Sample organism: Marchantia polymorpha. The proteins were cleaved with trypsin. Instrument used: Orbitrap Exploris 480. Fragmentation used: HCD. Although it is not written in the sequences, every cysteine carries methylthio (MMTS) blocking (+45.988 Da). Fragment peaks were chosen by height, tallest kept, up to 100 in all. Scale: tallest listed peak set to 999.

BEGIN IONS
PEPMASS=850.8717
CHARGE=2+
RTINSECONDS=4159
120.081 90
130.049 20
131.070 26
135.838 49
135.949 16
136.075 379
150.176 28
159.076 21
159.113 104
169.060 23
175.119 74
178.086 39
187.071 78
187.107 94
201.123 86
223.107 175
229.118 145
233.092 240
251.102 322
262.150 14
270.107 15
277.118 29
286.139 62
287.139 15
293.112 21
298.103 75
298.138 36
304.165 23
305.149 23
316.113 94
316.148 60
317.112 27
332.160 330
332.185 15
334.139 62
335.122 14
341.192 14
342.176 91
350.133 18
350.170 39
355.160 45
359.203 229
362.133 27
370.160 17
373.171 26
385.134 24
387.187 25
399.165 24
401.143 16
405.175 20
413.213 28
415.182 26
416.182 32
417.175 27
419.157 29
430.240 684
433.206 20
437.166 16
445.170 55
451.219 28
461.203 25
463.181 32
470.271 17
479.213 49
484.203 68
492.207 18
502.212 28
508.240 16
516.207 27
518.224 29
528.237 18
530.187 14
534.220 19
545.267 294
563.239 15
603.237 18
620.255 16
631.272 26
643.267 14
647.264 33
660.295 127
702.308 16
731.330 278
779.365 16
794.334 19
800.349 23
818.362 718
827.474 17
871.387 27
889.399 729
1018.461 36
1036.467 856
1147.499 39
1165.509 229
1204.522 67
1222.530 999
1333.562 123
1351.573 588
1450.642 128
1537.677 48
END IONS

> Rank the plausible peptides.
YSVEGEFASADDAPSR, probability 0.99

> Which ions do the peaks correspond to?
1222.530 [y(12)]; 1036.467 [y(10)]; 889.399 [y(9)]; 818.362 [y(8)]; 430.240 [y(4)]; 1351.573 [y(13)]; 136.075 [imm. Y]; 332.160 [b(3)-H2O]; 251.102 [b(2)]; 545.267 [y(5)]; 731.330 [y(7)]; 233.092 [b(2)-H2O]; 359.203 [y(3)]; 1165.509 [y(11)]; 223.107 [a(2)]; 229.118 [int. VE]; 1450.642 [y(14)]; 660.295 [y(6)]; 1333.562 [y(13)-H2O]; 159.113 [int. SV-CO]; 187.107 [int. SV]; 316.113 [int. EGE]; 342.176 [y(3)-NH3]; 120.081 [imm. F]; 201.123 [int. VE-CO]; 187.071 [int. EG]; 298.103 [int. EGE-H2O]; 175.119 [y(1)]; 1204.522 [y(12)-H2O]; 334.139 [int. GEF]; 286.139 [int. VEG]; 316.148 [int. SVE]; 479.213 [b(4)]; 1537.677 [y(15)]; 350.170 [b(3)]; 1147.499 [y(11)-H2O]; 1018.461 [y(10)-H2O]; 298.138 [int. SVE-H2O]; 647.264 [b(6)-H2O]; 463.181 [int. EGEF]; 277.118 [int. EF]; 518.224 [b(5)-H2O]; 451.219 [a(4)]; 413.213 [y(4)-NH3]; 871.387 [y(9)-H2O]; 373.171 [int. SVEG]; 415.182 [int. VEGE]; 461.203 [b(4)-H2O]; 800.349 [y(8)-H2O]; 169.060 [int. EG-H2O]; 159.076 [int. AS]; 405.175 [int. GEFA]; 794.334 [b(7)-H2O]; 528.237 [y(5)-NH3]; 643.267 [y(6)-NH3]; 341.192 [y(3)-H2O]; 262.150 [y(2)]